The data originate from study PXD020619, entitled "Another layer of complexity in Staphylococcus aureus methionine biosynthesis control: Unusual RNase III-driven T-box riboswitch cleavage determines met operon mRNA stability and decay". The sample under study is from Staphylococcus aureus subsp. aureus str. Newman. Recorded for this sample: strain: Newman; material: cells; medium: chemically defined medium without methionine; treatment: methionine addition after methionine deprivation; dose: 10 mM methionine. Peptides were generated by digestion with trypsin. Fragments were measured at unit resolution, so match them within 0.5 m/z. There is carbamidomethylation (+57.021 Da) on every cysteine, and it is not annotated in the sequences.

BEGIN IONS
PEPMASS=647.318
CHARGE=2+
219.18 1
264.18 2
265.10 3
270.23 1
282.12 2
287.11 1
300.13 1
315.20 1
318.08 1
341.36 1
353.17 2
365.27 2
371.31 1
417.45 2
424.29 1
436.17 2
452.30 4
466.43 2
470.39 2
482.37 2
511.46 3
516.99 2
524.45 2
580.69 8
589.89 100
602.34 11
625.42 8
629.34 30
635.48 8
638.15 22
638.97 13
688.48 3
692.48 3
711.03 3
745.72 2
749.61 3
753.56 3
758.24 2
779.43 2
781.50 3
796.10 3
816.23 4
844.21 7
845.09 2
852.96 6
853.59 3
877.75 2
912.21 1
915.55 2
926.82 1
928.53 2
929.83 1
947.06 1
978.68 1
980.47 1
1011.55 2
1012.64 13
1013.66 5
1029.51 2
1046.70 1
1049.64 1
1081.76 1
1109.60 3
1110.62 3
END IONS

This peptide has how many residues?
A total of 11 residues.

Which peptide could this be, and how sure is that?
1) DR[Label:13C(6)15N(4)]PAIESSNER[Label:13C(6)15N(4)] [99%]

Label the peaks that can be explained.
{"y_10²⁺": 589.89, "precursor-H2O²⁺": 638.15, "y_9": 1012.64, "y_5": 602.34, "y_9+i": 1013.66, "b_6": 692.48, "b_10": 1109.60, "b_10+i": 1110.62, "b_2-NH3": 265.10, "b_7": 779.43}

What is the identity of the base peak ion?
m/z 589.89 represents y_10²⁺, namely the last 10 residues (RPAIESSNER), charge 2+.

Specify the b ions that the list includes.
b6, b7 and b10.

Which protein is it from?
Probable malate:quinone oxidoreductase 2 (mqo2, P65424), residues 41 to 51.

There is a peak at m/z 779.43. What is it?
m/z 779.43 is b_7: the first 7 residues (DRPAIES), charge 1+.